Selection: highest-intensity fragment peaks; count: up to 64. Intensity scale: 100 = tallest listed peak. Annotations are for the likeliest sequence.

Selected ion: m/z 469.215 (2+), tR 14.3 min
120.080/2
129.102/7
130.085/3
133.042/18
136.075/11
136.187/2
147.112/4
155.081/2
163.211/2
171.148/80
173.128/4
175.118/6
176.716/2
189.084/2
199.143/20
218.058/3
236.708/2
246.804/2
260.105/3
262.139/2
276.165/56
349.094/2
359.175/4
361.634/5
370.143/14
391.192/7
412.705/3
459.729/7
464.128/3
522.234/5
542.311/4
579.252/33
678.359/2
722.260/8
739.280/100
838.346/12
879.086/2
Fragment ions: 175.12 [y1]; 276.17 [y2]; 391.19 [y3]; 522.23 [y4]; 579.25 [y5]; 739.28 [y6]; 370.14 [y6++]; 838.35 [y7]; 199.14 [b2]; 359.18 [b3]; 722.26 [y6-NH3]; 361.63 [y6-NH3++]; 171.15 [a2]; 218.06 [int(C(cam)G)]; 260.11 [int(VC(cam))]; 133.04 [Imm-C(cam)]
Candidate: VVC(cam)GMDTR (99%)
Modifications: carbamidomethylation on C3
Matched intensity: 84%
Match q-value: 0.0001
Source protein: Phosphoacetylglucosamine mutase (pgm-3, Q19680)
Organism: Caenorhabditis elegans
Measured neutral mass: 936.415 Da

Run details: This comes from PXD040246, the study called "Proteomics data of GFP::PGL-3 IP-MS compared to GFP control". Sampled organism(s): Caenorhabditis elegans. Protease used: trypsin. These are HCD spectra acquired on Orbitrap Exploris 480.